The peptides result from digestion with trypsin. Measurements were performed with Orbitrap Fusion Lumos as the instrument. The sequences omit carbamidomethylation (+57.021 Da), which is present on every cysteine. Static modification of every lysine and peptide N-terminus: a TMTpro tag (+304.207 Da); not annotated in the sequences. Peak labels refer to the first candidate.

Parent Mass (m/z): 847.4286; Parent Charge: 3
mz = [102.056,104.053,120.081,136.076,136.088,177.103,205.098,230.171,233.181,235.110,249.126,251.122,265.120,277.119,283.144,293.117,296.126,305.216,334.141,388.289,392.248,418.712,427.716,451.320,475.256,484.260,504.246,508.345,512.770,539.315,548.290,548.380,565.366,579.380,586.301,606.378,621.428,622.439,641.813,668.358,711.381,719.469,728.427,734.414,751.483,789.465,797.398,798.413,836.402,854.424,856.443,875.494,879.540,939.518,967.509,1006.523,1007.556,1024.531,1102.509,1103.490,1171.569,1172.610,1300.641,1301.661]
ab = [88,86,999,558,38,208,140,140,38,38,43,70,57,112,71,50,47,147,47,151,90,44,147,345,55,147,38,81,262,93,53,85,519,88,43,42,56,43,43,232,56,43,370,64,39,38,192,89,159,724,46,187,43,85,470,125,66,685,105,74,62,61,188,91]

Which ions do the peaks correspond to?
120.081 Imm-F, 854.424 b5, 1024.531 b7, 136.076 Imm-Y, 565.366 y2, 967.509 b6, 728.427 y3, 451.320 y1, 668.358 b3, 177.103 int(GF-CO), 797.398 b4, 1300.641 b9, 875.494 y4, 836.402 b5-H2O, 305.216 whole tag, 205.098 int(GF), 1006.523 y5, 277.119 int(FE), 539.315 b2, 392.248 b1, 102.056 Imm-E, 104.053 Imm-M, 939.518 a6, 334.141 int(GFE), 249.126 int(FE-CO), 235.110 int(YA)

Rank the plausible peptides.
SFEEGLGFEYAMFYNK (prob. 0.99)